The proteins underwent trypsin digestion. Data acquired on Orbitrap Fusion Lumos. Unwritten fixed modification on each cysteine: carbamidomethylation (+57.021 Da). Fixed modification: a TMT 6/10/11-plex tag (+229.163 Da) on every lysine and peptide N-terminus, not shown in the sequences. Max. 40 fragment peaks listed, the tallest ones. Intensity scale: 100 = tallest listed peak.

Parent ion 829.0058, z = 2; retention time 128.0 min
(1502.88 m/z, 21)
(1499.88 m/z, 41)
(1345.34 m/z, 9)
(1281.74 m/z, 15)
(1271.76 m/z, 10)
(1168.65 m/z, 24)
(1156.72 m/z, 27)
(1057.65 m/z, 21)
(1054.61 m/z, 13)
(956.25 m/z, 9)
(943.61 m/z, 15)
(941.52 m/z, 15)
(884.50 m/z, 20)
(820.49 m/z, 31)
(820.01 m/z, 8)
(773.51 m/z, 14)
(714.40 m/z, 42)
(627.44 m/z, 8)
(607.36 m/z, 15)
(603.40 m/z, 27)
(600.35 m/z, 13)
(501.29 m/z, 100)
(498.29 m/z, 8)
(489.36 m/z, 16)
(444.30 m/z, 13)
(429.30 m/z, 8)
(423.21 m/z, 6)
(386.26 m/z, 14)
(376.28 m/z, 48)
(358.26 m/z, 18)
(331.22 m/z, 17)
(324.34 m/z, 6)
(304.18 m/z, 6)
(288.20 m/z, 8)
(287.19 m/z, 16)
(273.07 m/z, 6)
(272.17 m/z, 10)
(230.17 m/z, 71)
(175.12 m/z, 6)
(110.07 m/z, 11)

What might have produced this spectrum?
GVDVNLGGLNLK
Certainty: firm

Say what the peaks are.
376.28: y1 +K | 489.36: y2 +L | 603.40: y3 +N | 773.51: y5 +GL | 943.61: y7 +LG | 1057.65: y8 +N | 1156.72: y9 +V | 1271.76: y10 +D | 287.19: b1 +G | 386.26: b2 +V | 501.29: b3 +D | 600.35: b4 +V | 714.40: b5 +N | 884.50: b7 +LG | 941.52: b8 +G | 1054.61: b9 +L | 1168.65: b10 +N | 1281.74: b11 +L | 358.26: a2 | 820.01: p-18(2+) | 820.49: p-17(2+) | 230.17: intact tag

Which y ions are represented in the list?
y1, y2, y3, y5, y7, y8, y9 and y10.